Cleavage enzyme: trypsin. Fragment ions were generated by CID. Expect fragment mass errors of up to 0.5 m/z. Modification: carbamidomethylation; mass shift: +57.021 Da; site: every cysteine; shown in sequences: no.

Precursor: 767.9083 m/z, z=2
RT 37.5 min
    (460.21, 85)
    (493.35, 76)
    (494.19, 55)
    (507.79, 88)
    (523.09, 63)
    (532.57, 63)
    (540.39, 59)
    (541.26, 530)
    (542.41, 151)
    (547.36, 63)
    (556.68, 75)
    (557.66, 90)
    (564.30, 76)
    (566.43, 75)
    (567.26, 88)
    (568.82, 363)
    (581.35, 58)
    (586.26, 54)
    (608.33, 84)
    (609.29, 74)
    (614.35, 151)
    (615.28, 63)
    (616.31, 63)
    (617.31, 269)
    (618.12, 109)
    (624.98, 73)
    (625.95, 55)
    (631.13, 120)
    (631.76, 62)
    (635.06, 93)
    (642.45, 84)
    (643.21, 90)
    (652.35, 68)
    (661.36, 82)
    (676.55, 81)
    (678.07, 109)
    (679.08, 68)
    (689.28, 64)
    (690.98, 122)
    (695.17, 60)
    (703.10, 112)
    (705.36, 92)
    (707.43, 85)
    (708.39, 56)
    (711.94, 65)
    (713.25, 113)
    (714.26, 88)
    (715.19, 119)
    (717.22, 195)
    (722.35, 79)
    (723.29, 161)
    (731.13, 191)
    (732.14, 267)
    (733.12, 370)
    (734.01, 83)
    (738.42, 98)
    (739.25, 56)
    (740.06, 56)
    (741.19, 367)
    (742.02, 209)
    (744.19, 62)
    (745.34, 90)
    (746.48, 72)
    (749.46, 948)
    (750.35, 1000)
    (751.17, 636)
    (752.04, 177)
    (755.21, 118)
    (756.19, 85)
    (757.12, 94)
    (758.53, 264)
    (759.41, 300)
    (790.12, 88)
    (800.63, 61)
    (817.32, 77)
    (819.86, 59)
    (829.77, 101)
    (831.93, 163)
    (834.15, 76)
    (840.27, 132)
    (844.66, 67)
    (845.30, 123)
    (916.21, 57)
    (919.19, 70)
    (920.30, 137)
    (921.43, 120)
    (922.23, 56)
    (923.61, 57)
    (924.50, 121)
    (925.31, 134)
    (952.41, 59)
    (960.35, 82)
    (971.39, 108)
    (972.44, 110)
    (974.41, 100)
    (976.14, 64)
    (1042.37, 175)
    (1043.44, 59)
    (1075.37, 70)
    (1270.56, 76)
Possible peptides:
#1 HQNIAAAQAVADAVR, 0.95
Mods: none
Chemical formula: C64H107N23O21
Theoretical neutral mass: 1533.8012 Da
Precursor mass error: +0.6 ppm
Explained intensity: 9%
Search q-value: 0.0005
Observed mass: 1533.802 Da
Matched peaks: 460.21 (y4) | 971.39 (y10) | 1042.37 (y11) | 493.35 (b4) | 564.30 (b5) | 547.36 (b5-NH3) | 617.31 (b6-H2O) | 689.28 (b7-NH3) | 817.32 (b8-NH3) | 618.12 (b6-H2O+i) | 1043.44 (y11+i)